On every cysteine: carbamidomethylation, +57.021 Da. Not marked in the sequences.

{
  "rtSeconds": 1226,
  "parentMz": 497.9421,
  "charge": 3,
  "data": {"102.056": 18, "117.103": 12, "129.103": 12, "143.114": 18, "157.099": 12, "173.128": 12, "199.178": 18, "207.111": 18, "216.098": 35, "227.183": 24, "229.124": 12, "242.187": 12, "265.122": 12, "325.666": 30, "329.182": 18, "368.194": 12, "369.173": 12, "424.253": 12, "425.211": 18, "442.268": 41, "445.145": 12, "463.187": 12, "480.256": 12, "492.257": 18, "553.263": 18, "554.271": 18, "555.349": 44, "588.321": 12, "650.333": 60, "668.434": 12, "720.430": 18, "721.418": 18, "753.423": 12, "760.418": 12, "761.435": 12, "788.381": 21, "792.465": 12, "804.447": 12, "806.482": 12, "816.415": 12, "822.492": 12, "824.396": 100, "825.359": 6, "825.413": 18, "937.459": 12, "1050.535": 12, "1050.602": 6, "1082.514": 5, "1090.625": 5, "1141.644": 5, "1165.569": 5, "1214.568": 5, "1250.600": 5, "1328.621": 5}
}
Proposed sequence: ILSQIISSPQYSR
Posterior probability: 99%
Modified residues: none | Molecular formula: C66H110N18O21 | Theoretical neutral mass: 1490.8093 Da | Observed mass: 1490.804 Da | Stretches of unproven order: I1-Q4, Y11-R13
Annotated peaks: 199.178 (a_2), 216.098 (int(SQ)), 325.666 (y_5^2), 329.182 (int(LSQ)), 424.253 (b_4-18), 425.211 (y_3), 442.268 (b_4), 553.263 (y_4), 555.349 (b_5), 650.333 (y_5), 668.434 (b_6), 824.396 (y_7), 937.459 (y_8), 1050.602 (b_10-17)

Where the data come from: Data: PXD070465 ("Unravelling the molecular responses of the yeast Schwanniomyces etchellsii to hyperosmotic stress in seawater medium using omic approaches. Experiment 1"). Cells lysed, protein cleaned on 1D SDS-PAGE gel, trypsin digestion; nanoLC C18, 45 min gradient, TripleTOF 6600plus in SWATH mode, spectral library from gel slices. Digestion was done with trypsin. The measurements were made on TripleTOF 6600+.